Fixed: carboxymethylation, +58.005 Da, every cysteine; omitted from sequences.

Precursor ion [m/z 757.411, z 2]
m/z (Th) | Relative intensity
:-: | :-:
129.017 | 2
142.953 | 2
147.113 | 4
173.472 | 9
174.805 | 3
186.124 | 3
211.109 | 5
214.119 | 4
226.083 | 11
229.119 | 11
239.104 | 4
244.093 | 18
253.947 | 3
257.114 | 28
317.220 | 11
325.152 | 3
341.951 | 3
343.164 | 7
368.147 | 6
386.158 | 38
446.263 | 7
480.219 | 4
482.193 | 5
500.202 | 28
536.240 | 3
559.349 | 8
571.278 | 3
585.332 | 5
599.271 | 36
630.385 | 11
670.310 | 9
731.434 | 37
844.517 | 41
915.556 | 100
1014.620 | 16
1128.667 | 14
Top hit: AAANGDVAKVEDLLK, 90%
Chemical formula: C65H112N18O23; Calculated mass: 1512.8148 Da; Intensity explained: 55%; Cleavages seen: 6 of 14; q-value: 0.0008; Neutral mass: 1512.807 Da; Residues the ladder does not order: N4-D6, K9-D12
Ion assignments: 147.113 y1, 186.124 a3, 211.109 int. VE-H2O, 214.119 b3, 229.119 int. VE, 343.164 int. GDVA, 482.193 b6-H2O, 500.202 b6, 571.278 b12++, 585.332 y11-NH3++, 599.271 b7, 670.310 b8, 844.517 y7, 915.556 y8, 1014.620 y9

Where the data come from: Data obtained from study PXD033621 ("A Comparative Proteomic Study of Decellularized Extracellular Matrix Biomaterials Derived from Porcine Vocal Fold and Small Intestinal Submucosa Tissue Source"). The sample was sourced from Sus scrofa. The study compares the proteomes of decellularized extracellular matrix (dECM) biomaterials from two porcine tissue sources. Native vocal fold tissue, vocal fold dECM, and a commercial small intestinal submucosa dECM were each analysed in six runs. Sample conditions: material: vocal fold; treatment: decellularized. The proteins had been digested by trypsin. Mass spectrometer: Orbitrap Fusion.